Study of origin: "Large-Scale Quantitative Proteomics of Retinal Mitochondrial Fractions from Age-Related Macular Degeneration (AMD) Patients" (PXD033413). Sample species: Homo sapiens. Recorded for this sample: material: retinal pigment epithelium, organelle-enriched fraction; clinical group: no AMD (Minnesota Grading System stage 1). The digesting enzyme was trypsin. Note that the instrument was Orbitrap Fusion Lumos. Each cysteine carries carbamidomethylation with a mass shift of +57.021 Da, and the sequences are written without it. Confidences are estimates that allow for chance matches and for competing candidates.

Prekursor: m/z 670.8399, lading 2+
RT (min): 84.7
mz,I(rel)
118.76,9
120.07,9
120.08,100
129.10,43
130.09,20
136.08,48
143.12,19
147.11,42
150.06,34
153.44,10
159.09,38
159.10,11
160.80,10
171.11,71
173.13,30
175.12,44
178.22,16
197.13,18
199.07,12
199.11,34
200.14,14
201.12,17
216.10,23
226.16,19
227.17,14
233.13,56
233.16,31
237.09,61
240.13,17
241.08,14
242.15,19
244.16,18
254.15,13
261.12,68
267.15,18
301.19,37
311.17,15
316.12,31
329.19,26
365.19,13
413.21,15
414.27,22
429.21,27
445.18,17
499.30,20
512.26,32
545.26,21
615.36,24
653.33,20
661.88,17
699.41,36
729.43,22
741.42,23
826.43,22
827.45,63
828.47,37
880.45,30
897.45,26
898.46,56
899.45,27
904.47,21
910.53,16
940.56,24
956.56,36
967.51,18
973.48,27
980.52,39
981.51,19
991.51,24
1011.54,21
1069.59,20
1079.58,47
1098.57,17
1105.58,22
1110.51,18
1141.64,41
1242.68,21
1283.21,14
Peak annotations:
150.06: y1 +M
237.09: y2 +S
499.30: b4
741.42: b6 +EL
904.47: b7 +Y
991.51: b8 +S
240.13: b2-NH3
973.48: b8-H2O
136.08: imm. Y
Suggested sequence: KQIEELYSISM
How sure: 90%
Chemical formula: C59H97N13O20S | Mass error: -3.1 ppm | Matched intensity: 13% | Source protein: Long-chain-fatty-acid--CoA ligase 6 (ACSL6, Q9UKU0) | Protein's organism: Homo sapiens | Precursor neutral mass: 1339.665 Da | Order taken from the database: K1-E4, E5-L6